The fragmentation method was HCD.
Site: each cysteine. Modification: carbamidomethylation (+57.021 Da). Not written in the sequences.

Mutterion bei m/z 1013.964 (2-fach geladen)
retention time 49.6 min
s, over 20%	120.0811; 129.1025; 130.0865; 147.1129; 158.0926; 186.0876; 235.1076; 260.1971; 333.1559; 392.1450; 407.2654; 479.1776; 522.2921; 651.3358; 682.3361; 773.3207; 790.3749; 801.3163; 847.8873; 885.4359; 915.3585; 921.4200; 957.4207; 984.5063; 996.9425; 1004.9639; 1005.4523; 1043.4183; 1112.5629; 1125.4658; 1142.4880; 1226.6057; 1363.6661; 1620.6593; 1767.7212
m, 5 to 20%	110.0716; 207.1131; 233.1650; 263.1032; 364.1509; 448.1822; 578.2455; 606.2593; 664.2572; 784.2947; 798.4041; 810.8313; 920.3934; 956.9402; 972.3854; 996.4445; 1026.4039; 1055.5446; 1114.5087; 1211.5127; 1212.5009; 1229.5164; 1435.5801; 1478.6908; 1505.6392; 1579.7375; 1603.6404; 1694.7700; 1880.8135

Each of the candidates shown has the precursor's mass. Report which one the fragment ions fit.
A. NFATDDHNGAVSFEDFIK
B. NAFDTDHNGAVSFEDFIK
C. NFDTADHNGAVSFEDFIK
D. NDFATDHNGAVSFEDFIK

The peptide is NAFDTDHNGAVSFEDFIK (B). Matches (b and y ions) = 30 for A, 35 for B, 27 for C and 30 for D.

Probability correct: 99%
Interpreted peaks:
| m/z | ion |
|---|---|
| 110.07 | imm(H) |
| 120.08 | imm(F) |
| 129.10 | y1-H2O |
| 130.09 | y1-NH3 |
| 147.11 | y1 |
| 158.09 | a2 |
| 186.09 | b2 |
| 207.11 | int. SF-CO |
| 235.11 | int. SF |
| 260.20 | y2 |
| 263.10 | int. FD |
| 333.16 | b3 |
| 364.15 | int. FDT |
| 392.15 | int. FED |
| 407.27 | y3 |
| 448.18 | b4 |
| 479.18 | int. FDTD |
| 522.29 | y4 |
| 606.26 | b12-H2O++ |
| 651.34 | y5 |
| 664.26 | b6 |
| 682.34 | y12++ |
| 773.32 | a7 |
| 784.29 | b7-NH3 |
| 790.37 | y14++ |
| 798.40 | y6 |
| 801.32 | b7 |
| 810.83 | b15++ |
| 847.89 | y15++ |
| 885.44 | y7 |
| 915.36 | b8 |
| 921.42 | y16++ |
| 956.94 | y17++ |
| 972.39 | b9 |
| 984.51 | y8 |
| 1004.96 | p-H2O++ |
| 1005.45 | p-NH3++ |
| 1043.42 | b10 |
| 1055.54 | y9 |
| 1112.56 | y10 |
| 1125.47 | b11-NH3 |
| 1142.49 | b11 |
| 1211.51 | b12-H2O |
| 1212.50 | b12-NH3 |
| 1226.61 | y11 |
| 1229.52 | b12 |
| 1363.67 | y12 |
| 1478.69 | y13 |
| 1505.64 | b14 |
| 1579.74 | y14 |
| 1603.64 | b15-NH3 |
| 1620.66 | b15 |
| 1694.77 | y15 |
| 1767.72 | b16 |
| 1880.81 | b17 |